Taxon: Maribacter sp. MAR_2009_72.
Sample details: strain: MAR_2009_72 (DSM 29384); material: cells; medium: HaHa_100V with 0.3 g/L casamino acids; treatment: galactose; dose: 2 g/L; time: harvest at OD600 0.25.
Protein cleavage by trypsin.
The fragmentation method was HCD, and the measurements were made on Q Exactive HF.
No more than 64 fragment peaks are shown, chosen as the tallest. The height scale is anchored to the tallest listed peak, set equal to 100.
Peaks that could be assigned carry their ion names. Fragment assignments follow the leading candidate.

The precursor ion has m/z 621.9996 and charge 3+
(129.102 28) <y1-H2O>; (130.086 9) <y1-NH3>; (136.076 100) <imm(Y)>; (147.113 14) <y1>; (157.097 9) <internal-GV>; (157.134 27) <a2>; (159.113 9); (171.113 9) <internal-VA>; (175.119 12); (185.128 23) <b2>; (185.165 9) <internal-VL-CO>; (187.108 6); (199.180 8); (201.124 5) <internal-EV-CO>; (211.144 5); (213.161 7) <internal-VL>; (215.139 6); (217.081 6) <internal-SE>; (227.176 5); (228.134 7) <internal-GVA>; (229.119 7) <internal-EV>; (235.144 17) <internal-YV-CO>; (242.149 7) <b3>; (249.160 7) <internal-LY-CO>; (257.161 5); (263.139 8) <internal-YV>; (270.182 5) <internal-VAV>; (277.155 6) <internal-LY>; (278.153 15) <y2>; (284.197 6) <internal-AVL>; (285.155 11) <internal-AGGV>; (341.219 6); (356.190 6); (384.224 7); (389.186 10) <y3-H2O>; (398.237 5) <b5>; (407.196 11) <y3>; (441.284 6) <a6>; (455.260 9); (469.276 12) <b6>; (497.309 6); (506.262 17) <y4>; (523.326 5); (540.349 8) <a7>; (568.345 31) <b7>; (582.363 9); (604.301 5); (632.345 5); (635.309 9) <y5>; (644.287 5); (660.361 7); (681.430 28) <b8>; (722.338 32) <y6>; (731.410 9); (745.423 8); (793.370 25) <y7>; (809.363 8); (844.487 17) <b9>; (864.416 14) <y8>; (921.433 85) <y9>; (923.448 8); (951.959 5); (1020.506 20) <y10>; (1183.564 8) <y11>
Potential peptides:
  LAGGVAVLYVGAASEVEMK: 99%
Mods: none; Explained intensity: 81%; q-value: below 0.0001; Precursor neutral mass: 1862.977 Da